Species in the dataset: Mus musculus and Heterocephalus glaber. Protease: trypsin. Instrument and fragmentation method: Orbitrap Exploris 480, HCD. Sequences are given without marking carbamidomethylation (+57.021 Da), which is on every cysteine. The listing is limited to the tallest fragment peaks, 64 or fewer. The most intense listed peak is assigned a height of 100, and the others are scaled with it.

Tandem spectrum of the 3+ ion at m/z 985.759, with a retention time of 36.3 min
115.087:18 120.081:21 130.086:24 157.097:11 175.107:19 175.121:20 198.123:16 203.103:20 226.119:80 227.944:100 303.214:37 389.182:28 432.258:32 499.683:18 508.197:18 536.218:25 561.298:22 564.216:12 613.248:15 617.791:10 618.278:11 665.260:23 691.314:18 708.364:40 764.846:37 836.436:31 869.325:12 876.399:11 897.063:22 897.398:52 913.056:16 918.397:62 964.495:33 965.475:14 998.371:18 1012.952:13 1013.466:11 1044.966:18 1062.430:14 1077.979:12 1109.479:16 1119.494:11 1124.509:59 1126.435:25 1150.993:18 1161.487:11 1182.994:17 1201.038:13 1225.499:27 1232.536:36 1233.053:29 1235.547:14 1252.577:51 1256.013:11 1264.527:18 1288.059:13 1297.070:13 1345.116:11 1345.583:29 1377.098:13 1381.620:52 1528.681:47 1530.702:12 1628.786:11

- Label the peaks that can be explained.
  int PQ	226.119
y21+++	918.397
y8	1124.509
y10	1381.620
y9	1252.577
y11	1528.681
y5	708.364
y11++	764.846
y2	303.214
y19-CH4SO++	1232.536
y7	964.495
y3	432.258
y6	836.436
int PQY	389.182
int PQYM[Oxidation]	536.218
int PQYM[Oxidation]E	665.260
y4	561.298
imm. F	120.081
b2	203.103
y1	175.121
a2	175.107
y19++	1264.527
y10++	691.314
y16++	1044.966
y18++	1182.994
int PQ-CO	198.123
y17++	1109.479
y9-NH3	1235.547
y21++	1377.098
y19-NH3++	1256.013
y9-NH3++	618.278
y9-H2O++	617.791

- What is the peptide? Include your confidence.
  TTPQYM[Oxidation]EGM[Oxidation]EQVFEQCQQFEEKR (0.99)